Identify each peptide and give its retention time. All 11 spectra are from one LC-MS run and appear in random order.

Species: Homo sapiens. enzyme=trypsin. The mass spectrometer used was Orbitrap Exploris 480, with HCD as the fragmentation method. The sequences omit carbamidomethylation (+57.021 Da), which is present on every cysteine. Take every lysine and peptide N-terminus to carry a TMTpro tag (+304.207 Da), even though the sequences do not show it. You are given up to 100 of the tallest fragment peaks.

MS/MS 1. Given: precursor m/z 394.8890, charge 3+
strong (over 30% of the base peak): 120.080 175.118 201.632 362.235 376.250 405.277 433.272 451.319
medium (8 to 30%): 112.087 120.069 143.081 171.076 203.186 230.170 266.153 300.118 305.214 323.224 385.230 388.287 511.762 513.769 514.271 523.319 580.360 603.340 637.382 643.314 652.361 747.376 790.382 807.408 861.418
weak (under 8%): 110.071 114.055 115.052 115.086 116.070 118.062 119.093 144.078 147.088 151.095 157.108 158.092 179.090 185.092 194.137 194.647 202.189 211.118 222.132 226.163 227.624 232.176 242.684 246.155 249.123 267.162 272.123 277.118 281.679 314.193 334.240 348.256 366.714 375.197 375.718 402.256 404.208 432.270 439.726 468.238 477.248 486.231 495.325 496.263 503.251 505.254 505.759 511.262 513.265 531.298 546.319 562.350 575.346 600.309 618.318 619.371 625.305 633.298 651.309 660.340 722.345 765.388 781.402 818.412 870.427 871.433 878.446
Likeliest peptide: AFEEARR
Estimated confidence: near certain
Fragment annotation:
imm(R-NH3)	112.087
imm(F)	120.080
y1-H2O	157.108
y1-NH3	158.092
y1	175.118
y3^2	201.632
y4^2	266.153
whole tag	305.214
y2-NH3	314.193
a1	348.256
b1	376.250
y3-NH3	385.230
y3	402.256
y6^2	404.208
internal EEAR	486.231
a2	495.325
b6-NH3^2	496.263
y4-NH3	514.271
b2	523.319
y4	531.298
y5-NH3	643.314
b3	652.361
y5	660.340
b4	781.402
y6-NH3	790.382
y6	807.408
RT (min): 26.3

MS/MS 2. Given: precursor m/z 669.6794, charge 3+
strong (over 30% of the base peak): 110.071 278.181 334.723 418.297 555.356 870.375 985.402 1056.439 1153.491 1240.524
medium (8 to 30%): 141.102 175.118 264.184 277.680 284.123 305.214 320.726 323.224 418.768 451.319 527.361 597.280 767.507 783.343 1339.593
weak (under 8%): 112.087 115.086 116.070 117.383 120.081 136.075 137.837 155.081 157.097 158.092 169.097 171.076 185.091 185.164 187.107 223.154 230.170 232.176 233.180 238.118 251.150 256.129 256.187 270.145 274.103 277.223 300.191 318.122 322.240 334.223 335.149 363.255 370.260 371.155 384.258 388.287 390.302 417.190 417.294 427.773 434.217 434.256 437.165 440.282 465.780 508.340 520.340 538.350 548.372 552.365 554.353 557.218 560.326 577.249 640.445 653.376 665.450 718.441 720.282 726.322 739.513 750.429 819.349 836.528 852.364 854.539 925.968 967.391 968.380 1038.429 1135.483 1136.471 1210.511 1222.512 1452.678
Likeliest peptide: LHLVSPADSGEYVCR
Estimated confidence: near certain
Fragment annotation:
imm(H)	110.071
imm(R-NH3)	112.087
imm(Y)	136.075
internal PA-CO	141.102
internal SP-CO	157.097
y1-NH3	158.092
internal PA	169.097
y1	175.118
internal SP	185.091
internal VS	187.107
internal HL-CO	223.154
internal SPA-H2O	238.118
internal HL	251.150
internal SPA	256.129
internal ADS	274.103
b2^2	278.181
internal PAD	284.123
internal LVS	300.191
whole tag	305.214
y2-NH3	318.122
b3^2	334.723
y2	335.149
internal SPAD	371.155
b4^2	384.258
a1	390.302
y3-NH3	417.190
b1	418.297
b5-H2O^2	418.768
b5^2	427.773
y3	434.217
internal SGEY	437.165
a2	527.361
b2	555.356
internal PADSGE	557.218
b8-H2O^2	560.326
y10^2	577.249
y4	597.280
a3	640.445
y5	726.322
a4	739.513
b4	767.507
y6	783.343
b5-H2O	836.528
y7-H2O	852.364
b5	854.539
y7	870.375
y8-H2O	967.391
y8-NH3	968.380
y8	985.402
y9-H2O	1038.429
y9	1056.439
y10-H2O	1135.483
y10-NH3	1136.471
y10	1153.491
y11-H2O	1222.512
y11	1240.524
y12	1339.593
y13	1452.678
RT (min): 65.8

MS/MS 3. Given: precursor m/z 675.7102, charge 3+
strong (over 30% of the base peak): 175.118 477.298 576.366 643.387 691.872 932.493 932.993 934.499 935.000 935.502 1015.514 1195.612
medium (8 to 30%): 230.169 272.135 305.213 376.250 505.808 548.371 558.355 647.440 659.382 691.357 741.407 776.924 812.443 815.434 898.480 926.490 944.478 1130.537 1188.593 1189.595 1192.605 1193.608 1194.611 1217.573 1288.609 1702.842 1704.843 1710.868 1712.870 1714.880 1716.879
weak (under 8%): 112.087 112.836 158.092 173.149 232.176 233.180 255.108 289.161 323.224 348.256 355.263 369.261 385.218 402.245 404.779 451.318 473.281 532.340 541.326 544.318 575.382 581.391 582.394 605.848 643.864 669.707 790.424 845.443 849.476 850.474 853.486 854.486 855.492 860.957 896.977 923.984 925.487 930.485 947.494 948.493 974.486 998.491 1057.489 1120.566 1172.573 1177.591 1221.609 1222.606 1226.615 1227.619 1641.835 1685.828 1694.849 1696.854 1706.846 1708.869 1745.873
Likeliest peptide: KASDAEGDVAALNR
Estimated confidence: near certain
Fragment annotation:
imm(R-NH3)	112.087
y1-NH3	158.092
y1	175.118
y2-NH3	272.135
y2	289.161
whole tag	305.213
b1^2	369.261
y3-NH3	385.218
y3	402.245
b2^2	404.779
y4	473.281
b4^2	505.808
b5^2	541.326
y5	544.318
b6^2	605.848
y6	643.387
prec-H2O^3	669.707
b8^2	691.872
b9^2	741.407
b10^2	776.924
b11^2	812.443
y8	815.434
y9	944.478
y10-NH3	998.491
y10	1015.514
y11	1130.537
y12	1217.573
y13	1288.609
RT (min): 46.9

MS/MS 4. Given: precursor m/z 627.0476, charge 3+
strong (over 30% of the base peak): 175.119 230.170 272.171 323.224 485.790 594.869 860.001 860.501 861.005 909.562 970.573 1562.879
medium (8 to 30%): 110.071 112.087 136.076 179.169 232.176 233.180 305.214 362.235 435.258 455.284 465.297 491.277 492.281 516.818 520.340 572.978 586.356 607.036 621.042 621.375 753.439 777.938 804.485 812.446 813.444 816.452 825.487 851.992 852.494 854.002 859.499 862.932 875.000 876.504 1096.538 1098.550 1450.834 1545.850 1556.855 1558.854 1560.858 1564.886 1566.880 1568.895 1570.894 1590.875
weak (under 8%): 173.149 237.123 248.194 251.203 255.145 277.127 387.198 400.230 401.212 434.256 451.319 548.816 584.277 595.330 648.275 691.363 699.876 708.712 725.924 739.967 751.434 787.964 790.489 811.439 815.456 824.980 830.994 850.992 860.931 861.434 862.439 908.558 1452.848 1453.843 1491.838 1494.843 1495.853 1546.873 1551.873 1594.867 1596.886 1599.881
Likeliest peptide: GKDHKEPR
Estimated confidence: very likely
Fragment annotation:
imm(H)	110.071
imm(R-NH3)	112.087
y1	175.119
y2-NH3	255.145
y2	272.171
whole tag	305.214
b1	362.235
y3	401.212
b3^2	455.284
y5^2	485.790
prec-H2O^3	621.042
prec-NH3^3	621.375
b5^2	739.967
b6^2	804.485
b3	909.562
y5	970.573
RT (min): 21.8

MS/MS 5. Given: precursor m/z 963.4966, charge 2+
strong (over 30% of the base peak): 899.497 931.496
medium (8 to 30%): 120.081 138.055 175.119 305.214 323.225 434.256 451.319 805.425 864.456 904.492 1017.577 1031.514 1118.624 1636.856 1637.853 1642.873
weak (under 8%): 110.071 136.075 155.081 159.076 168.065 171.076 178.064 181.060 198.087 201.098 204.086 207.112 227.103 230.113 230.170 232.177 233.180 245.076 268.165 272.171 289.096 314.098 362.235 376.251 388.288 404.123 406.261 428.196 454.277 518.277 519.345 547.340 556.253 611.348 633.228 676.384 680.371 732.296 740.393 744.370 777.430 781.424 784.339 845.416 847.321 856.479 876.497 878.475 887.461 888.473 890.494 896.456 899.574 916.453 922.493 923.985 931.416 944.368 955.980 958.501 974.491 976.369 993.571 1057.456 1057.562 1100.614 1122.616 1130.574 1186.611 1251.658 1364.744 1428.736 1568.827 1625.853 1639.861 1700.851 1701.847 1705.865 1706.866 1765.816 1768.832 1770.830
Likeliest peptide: EIEEVLTPEM(ox)LM(ox)R
Estimated confidence: near certain
Fragment annotation:
y1	175.119
whole tag	305.214
a1	406.261
b1	434.256
y4-CH4SO	518.277
a2	519.345
b2	547.340
b3	676.384
y6-CH4SO	744.370
a4	777.430
b4	805.425
y7-CH4SO	845.416
a5	876.497
b5	904.492
prec-CH4SO^2	931.496
y8-CH4SO	958.501
b6	1017.577
y9-CH4SO	1057.562
b7-H2O	1100.614
b7	1118.624
y10-CH4SO	1186.611
y12-CH4SO	1428.736
RT (min): 84.3

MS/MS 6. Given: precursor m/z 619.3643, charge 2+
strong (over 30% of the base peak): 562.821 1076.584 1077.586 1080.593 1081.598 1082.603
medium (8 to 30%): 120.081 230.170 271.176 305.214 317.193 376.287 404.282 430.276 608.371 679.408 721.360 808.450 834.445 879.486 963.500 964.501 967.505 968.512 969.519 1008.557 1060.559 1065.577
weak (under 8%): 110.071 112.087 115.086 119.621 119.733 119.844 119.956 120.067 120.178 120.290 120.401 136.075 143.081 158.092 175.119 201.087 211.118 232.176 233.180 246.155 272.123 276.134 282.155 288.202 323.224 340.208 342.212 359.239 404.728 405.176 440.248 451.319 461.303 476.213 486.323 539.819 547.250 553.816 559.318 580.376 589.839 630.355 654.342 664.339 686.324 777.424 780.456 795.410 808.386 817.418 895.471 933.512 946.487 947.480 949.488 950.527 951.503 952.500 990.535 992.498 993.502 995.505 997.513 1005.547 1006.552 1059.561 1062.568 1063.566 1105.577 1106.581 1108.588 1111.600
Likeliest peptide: VGFAEAARL
Estimated confidence: near certain
Fragment annotation:
imm(R-NH3)	112.087
imm(F)	120.081
y2-NH3	271.176
internal AEA	272.123
internal GFA	276.134
y2	288.202
whole tag	305.214
y3-NH3	342.212
y3	359.239
a1	376.287
b1	404.282
internal GFAE	405.176
y4	430.276
b2	461.303
b8^2	553.816
y5	559.318
a3	580.376
b3	608.371
y6	630.355
b4	679.408
y7	777.424
a5	780.456
b5	808.450
y8-NH3	817.418
y8	834.445
b6	879.486
b7	950.527
RT (min): 75.8

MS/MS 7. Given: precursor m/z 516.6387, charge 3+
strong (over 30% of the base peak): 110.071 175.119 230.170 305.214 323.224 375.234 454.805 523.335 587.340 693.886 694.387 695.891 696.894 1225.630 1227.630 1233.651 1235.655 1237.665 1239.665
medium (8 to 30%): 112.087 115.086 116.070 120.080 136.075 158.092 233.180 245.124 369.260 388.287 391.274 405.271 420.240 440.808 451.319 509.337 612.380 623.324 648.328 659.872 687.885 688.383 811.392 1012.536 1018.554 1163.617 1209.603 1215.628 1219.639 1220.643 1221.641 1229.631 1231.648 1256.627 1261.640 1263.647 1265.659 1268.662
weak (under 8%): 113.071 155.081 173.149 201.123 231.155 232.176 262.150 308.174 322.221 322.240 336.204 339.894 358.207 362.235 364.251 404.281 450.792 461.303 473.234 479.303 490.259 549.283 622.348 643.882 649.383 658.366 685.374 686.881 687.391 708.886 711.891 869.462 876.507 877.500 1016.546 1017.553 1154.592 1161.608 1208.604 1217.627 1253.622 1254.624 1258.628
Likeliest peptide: KYGTDLSR
Estimated confidence: near certain
Fragment annotation:
imm(R-NH3)	112.087
imm(Y)	136.075
y1-NH3	158.092
y1	175.119
y2-NH3	245.124
y2	262.150
whole tag	305.214
y3-NH3	358.207
b1^2	369.260
y3	375.234
b2^2	450.792
y4-NH3	473.234
b3^2	479.303
y4	490.259
b5^2	587.340
b6^2	643.882
y6	648.328
y7	811.392
RT (min): 38.2

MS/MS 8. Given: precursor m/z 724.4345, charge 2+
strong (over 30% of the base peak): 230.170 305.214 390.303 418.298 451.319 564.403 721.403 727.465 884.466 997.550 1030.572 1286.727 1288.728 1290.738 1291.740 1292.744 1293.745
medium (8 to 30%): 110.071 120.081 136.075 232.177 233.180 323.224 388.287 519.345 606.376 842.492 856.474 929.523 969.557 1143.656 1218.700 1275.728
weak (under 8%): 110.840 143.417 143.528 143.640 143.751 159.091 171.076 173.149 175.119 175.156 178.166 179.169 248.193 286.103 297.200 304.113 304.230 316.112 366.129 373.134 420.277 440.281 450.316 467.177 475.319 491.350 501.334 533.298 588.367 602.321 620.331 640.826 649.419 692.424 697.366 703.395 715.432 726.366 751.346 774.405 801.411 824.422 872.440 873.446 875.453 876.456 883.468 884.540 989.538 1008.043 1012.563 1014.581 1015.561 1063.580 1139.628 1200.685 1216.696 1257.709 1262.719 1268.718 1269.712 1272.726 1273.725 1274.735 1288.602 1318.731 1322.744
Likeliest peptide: LTSDYLK
Estimated confidence: near certain
Fragment annotation:
imm(Y)	136.075
internal TSD-H2O	286.103
internal TSD	304.113
whole tag	305.214
internal SDY	366.129
a1	390.303
b1	418.298
y1	451.319
internal TSDY	467.177
a2	491.350
b2-H2O	501.334
b2	519.345
y2	564.403
b3-H2O	588.367
b3	606.376
b4-H2O	703.395
prec-H2O^2	715.432
b4	721.403
y3	727.465
y4	842.492
a5	856.474
b5	884.466
y5	929.523
a6	969.557
b6	997.550
y6-H2O	1012.563
y6	1030.572
RT (min): 72.2

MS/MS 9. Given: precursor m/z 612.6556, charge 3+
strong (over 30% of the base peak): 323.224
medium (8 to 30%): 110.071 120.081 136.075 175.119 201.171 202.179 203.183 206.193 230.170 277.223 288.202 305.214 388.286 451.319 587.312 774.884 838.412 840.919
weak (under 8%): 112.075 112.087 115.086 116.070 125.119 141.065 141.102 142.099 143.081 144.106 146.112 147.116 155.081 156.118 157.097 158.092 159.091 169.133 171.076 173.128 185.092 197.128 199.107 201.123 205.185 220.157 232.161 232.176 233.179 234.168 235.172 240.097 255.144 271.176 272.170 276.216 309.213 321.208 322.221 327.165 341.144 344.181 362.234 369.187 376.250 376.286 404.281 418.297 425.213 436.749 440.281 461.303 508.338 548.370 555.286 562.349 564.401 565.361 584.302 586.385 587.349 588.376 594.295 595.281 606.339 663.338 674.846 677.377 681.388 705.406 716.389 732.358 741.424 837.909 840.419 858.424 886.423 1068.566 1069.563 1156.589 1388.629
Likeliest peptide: GWDSVDREVAEIR
Estimated confidence: near certain
Fragment annotation:
imm(R-NH3)	112.087
y1-NH3	158.092
imm(W)	159.091
y1	175.119
y2-NH3	271.176
y2	288.202
whole tag	305.214
b1	362.234
y7^2	436.749
y10^2	587.312
y5	587.349
b3	663.338
b9^2	674.846
y6	716.389
b4-H2O	732.358
b11^2	774.884
y9-H2O	1068.566
y9-NH3	1069.563
y10-NH3	1156.589
RT (min): 70.9

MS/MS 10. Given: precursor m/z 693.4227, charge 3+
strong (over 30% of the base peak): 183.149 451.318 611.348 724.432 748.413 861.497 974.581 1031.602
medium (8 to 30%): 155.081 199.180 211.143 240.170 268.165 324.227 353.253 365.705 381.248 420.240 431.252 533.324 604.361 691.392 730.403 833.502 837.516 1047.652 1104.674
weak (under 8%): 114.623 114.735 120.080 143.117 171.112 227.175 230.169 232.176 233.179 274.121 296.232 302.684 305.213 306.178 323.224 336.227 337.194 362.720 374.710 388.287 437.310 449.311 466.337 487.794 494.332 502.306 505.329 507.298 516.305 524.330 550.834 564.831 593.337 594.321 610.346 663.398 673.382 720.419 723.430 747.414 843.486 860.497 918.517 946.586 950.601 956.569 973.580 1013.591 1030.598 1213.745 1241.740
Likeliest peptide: DIASGLIGPLIICK
Estimated confidence: near certain
Fragment annotation:
internal GL-CO	143.117
internal GP	155.081
internal GL	171.112
internal PL-CO	183.149
internal LI-CO	199.180
internal PL	211.143
internal LI	227.175
internal IGP	268.165
internal IC	274.121
whole tag	305.213
y2^2	306.178
internal PLI	324.227
y3^2	362.720
internal LIGP	381.248
b1	420.240
internal PLII	437.310
y1	451.318
a2	505.329
y6^2	524.330
b2	533.324
y2-H2O	593.337
y2-NH3	594.321
b3	604.361
y2	611.348
a4	663.398
b4-H2O	673.382
b4	691.392
a5	720.419
y3	724.432
b5-H2O	730.403
b5	748.413
a6	833.502
y4	837.516
b6-H2O	843.486
b6	861.497
a7	946.586
y5	950.601
b7-H2O	956.569
b7	974.581
b8-H2O	1013.591
b8	1031.602
y6	1047.652
y7	1104.674
a10	1213.745
b10	1241.740
RT (min): 103.9

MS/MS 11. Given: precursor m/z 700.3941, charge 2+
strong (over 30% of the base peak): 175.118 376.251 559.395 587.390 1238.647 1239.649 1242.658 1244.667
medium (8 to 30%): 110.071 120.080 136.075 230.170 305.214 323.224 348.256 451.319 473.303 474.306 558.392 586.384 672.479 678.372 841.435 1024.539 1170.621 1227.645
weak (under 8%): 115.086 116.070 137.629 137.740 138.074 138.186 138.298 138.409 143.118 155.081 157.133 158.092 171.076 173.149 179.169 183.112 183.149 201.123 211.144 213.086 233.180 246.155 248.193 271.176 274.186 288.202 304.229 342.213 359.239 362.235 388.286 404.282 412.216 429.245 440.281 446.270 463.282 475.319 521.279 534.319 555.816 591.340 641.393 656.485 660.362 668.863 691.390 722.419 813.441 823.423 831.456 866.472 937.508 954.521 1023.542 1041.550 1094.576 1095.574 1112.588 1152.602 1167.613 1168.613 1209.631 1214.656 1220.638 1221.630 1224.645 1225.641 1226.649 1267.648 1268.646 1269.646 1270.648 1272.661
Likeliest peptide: ASAGSYISALR
Estimated confidence: near certain
Fragment annotation:
imm(Y)	136.075
y1-NH3	158.092
y1	175.118
y2-NH3	271.176
y2	288.202
whole tag	305.214
y3-NH3	342.213
a1	348.256
y3	359.239
b1	376.251
y4-NH3	429.245
y4	446.270
b2	463.282
b3	534.319
b4	591.340
b5-H2O	660.362
b5	678.372
prec-H2O^2	691.390
y6	722.419
a6	813.441
b6-H2O	823.423
b6	841.435
y8	866.472
y9	937.508
b7	954.521
b8-H2O	1023.542
y10	1024.539
b8	1041.550
b9-H2O	1094.576
b9	1112.588
RT (min): 66.7